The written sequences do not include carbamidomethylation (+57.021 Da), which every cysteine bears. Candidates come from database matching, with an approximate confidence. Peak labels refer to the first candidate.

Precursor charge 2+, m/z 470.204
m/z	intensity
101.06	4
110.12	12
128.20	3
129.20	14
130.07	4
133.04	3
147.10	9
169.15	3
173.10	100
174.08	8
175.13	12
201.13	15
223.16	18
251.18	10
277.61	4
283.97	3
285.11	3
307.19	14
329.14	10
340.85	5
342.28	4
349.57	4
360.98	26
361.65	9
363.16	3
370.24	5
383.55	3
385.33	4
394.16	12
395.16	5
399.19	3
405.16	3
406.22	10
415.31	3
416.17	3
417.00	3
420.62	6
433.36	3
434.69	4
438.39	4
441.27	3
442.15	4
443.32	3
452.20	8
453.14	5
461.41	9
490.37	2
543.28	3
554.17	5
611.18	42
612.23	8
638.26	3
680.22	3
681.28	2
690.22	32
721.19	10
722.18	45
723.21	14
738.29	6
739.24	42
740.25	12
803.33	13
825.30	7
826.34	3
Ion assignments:
147.10: y1
307.19: y2
394.16: y3
554.17: y4
277.61: y4++
611.18: y5
739.24: y6
370.24: y6++
201.13: b2
329.14: b3
721.19: y6-H2O
173.10: a2
461.41: parent-H2O++
612.23: y5 iso1
740.25: y6 iso1
Call: SIQGCSCK (prob. 0.99)
Calculated mass: 938.3950 Da
Explained intensity: 45%
Bond coverage: 6 of 7
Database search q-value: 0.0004
Protein's organism: Mus musculus
Precursor neutral mass: 938.393 Da
Order not shown by the fragments: S1-I2

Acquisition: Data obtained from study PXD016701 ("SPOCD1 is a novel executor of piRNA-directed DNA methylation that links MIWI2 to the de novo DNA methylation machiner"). Sample species: Mus musculus. Experimental condition: material: foetal testis; time: embryonic day 16.5; genotype: Spocd1 HA-tagged (Spocd1HA/+); treatment: benzonase; extract: anti-HA immunoprecipitation. Protease: trypsin. Precursors were fragmented using HCD; instrument: Orbitrap Fusion Lumos. Fragment tolerance: 0.5 m/z.